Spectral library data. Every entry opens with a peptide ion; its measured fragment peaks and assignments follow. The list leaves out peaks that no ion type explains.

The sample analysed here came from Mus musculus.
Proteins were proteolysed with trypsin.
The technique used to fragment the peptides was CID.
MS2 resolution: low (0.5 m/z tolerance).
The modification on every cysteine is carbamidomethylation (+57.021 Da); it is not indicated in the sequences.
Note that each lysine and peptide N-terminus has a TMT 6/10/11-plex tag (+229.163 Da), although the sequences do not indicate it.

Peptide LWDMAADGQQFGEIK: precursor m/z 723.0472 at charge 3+
> (376.3,65) (y1)
> (377.3,9) (y1 M+1)
> (489.4,40) (y2)
> (490.4,8) (y2 M+1)
> (568.3,2) (y8++)
> (609.5,8) (b9++)
> (618.4,8) (y3)
> (625.9,5) (y9++)
> (661.5,3) (y10++)
> (673.5,40) (b10++)
> (675.4,39) (y4)
> (676.4,11) (y4 M+1)
> (688.1,8) (y11-H2O++)
> (738.3,13) (b11-H2O++ or b11-NH3++)
> (747.1,88) (b11++)
> (762.5,3) (y12++)
> (775.6,23) (b12++)
> (822.4,22) (y5)
> (823.4,10) (y5 M+1)
> (831.3,9) (b13-H2O++ or b13-NH3++)
> (840.3,73) (b13++)
> (887.5,5) (b14-H2O++)
> (896.7,100) (b14++)
> (917.5,13) (b6)
> (950.5,4) (y6)
> (1032.5,5) (b7)
> (1033.3,4) (b7 M+1)
> (1217.5,6) (b9)
> (1345.7,4) (b10)
> (1346.6,3) (b10 M+1)
Match probability: 99%

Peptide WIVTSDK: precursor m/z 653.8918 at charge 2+
> (376.2,100) (y1)
> (416.2,46) (b1)
> (491.2,6) (y2)
> (529.1,51) (b2)
> (530.1,6) (b2 M+1)
> (578.2,19) (y3)
> (628.1,48) (b3)
> (629.1,6) (b3 M+1)
> (644.7,29) (precursor-H2O++)
> (679.1,54) (y4)
> (680.3,5) (y4 M+1)
> (729.3,20) (b4)
> (778.3,65) (y5)
> (816.3,8) (b5)
> (891.3,66) (y6)
> (892.4,9) (y6 M+1)
> (931.2,94) (b6)
> (932.3,19) (b6 M+1)
Match probability: 99%

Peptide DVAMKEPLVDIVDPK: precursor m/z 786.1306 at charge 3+
> (376.3,14) (y1)
> (473.2,47) (y2)
> (474.2,6) (y2 M+1)
> (566.7,9) (b6++)
> (588.3,2) (y3)
> (671.9,6) (b8++)
> (721.4,9) (b9++)
> (770.0,2) (b10-H2O++)
> (778.8,21) (b10++)
> (835.3,10) (b11++)
> (884.8,10) (b12++)
> (942.5,100) (b13++)
> (1224.6,2) (y9)
Match probability: 99%

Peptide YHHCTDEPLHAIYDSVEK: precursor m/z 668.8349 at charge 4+
> (376.2,31) (y1)
> (377.2,5) (y1 M+1)
> (505.1,100) (y2)
> (506.2,25) (y2 M+1)
> (507.4,26) (b10+++)
> (522.3,12) (b6++)
> (530.9,95) (b11+++)
> (568.8,76) (b12+++)
> (604.1,17) (y3)
> (605.3,7) (y3 M+1)
> (623.1,59) (b13+++)
> (636.8,11) (y9-H2O++)
> (661.4,82) (b14+++)
> (692.2,16) (b9++)
> (723.5,37) (b16+++)
> (766.5,54) (b17+++)
> (806.1,23) (y5)
> (807.2,9) (y5 M+1)
> (852.3,9) (b12++)
> (933.9,3) (b13++)
> (969.3,17) (y6)
> (991.5,10) (b14++)
Match probability: 99%

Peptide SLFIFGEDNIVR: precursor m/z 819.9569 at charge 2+
> (317.2,14) (b1)
> (402.2,8) (a2)
> (430.2,25) (b2)
> (501.2,100) (y4)
> (502.2,10) (y4 M+1)
> (549.2,8) (a3)
> (577.2,53) (b3)
> (616.2,29) (y5)
> (617.2,11) (y5 M+1)
> (662.2,7) (a4)
> (690.2,55) (b4)
> (802.2,65) (y7)
> (810.9,82) (precursor-H2O++)
> (837.3,29) (b5)
> (838.3,9) (b5 M+1)
> (949.2,57) (y8)
> (950.4,17) (y8 M+1)
> (1023.4,30) (b7)
> (1062.5,47) (y9)
> (1138.4,94) (b8)
> (1139.4,20) (b8 M+1)
> (1209.4,37) (y10)
> (1210.5,10) (y10 M+1)
> (1252.4,10) (b9)
> (1322.4,15) (y11)
> (1464.5,16) (b11)
> (1465.5,9) (b11 M+1)
Match probability: 99%